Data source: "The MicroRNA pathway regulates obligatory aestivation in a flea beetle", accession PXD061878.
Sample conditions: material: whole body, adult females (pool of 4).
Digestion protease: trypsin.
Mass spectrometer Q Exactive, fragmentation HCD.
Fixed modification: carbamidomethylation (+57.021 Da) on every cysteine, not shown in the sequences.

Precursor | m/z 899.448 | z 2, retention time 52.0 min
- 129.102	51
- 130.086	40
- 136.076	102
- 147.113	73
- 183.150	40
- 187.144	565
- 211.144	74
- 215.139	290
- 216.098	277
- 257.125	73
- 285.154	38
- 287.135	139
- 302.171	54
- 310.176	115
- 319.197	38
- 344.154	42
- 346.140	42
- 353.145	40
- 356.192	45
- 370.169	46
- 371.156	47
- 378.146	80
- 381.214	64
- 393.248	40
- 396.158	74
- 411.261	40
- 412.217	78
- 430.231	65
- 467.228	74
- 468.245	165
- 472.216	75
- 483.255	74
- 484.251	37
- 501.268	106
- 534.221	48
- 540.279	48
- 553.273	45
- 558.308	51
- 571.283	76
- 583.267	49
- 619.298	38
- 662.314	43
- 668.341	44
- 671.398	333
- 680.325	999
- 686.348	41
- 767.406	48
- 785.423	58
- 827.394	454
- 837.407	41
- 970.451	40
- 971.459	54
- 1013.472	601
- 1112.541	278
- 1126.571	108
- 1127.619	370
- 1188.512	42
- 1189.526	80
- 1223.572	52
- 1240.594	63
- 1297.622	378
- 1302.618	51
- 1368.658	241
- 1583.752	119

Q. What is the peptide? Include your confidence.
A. TISQAGQVWFPDSAYK (prob. 0.99)

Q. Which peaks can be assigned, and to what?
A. 680.325 y6 | 1013.472 y8 | 187.144 a2 | 827.394 y7 | 1297.622 y11 | 215.139 b2 | 1112.541 y9 | 216.098 internal SQ | 1368.658 y12 | 468.245 y4 | 287.135 internal SQA | 1583.752 y14 | 310.176 y2 | 501.268 b5 | 136.076 Imm-Y | 412.217 b4-H2O | 483.255 b5-H2O | 147.113 y1 | 257.125 internal QAG | 430.231 b4 | 381.214 y3 | 1240.594 y10 | 785.423 b8 | 302.171 b3 | 1223.572 y10-NH3 | 129.102 y1-H2O | 583.267 y5 | 540.279 b6-H2O | 534.221 internal PDSAY | 767.406 b8-H2O | 371.156 internal PDSA | 356.192 internal AGQV | 668.341 b7-H2O | 662.314 y6-H2O | 344.154 internal SQAG | 686.348 b7 | 130.086 y1-NH3 | 285.154 internal GQV

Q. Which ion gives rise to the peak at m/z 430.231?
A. At m/z 430.231: b4, corresponding to the first 4 residues (TISQ), charge 1+.

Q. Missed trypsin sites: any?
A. It has none.